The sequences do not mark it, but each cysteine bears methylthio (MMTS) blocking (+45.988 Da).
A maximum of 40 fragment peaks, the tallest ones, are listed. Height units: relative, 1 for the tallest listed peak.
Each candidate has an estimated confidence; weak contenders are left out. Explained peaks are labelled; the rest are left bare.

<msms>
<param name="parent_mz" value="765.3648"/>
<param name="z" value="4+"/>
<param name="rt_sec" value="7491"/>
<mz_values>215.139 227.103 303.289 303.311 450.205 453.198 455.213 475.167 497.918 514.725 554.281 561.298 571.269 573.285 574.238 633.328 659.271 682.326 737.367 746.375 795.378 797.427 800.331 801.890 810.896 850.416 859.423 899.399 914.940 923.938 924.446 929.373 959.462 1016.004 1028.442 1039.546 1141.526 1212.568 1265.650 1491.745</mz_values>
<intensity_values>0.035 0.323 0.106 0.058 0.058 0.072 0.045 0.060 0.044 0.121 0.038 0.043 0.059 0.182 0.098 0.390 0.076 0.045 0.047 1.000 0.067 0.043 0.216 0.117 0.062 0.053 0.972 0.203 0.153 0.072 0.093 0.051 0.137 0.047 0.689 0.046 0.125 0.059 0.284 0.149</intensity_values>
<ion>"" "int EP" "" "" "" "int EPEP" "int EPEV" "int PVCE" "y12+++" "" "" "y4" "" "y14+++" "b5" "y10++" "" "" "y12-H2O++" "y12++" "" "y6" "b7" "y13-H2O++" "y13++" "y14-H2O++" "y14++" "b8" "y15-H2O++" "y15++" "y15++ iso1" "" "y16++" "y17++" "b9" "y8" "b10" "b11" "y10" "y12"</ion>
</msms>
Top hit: VPVCEPEVELAEPEPEPELEHVREEK, 85%; or PVVCEPEVELAEPEPEPELEHVREEK, 10%
Two adjacent residues could be the other way round.
PTMs: only the fixed ones
Theoretical neutral mass: 3057.4311 Da
Precursor mass error: -0.3 ppm
Explained intensity: 89%
Backbone bonds with an ion: 13 of 25
Precursor neutral mass: 3057.430 Da
Order not fixed by the main ion series: V1-E5, P6-E7, P15-E16, P17-E18, L19-E20, H21-V22, R23-K26

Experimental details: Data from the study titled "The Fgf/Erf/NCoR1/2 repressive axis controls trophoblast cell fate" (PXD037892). Sampled organism(s): Mus musculus. Sample conditions: strain: TSGFP trophoblast stem cell line; material: trophoblast stem cells; genotype: Tbl1x-3xFlag overexpression; treatment: PD0325901; dose: 3 µM; extract: anti-FLAG co-immunoprecipitation of nuclear extract, on-bead digest; method: Q Exactive HF. Protease: trypsin. Which fragmentation method? HCD.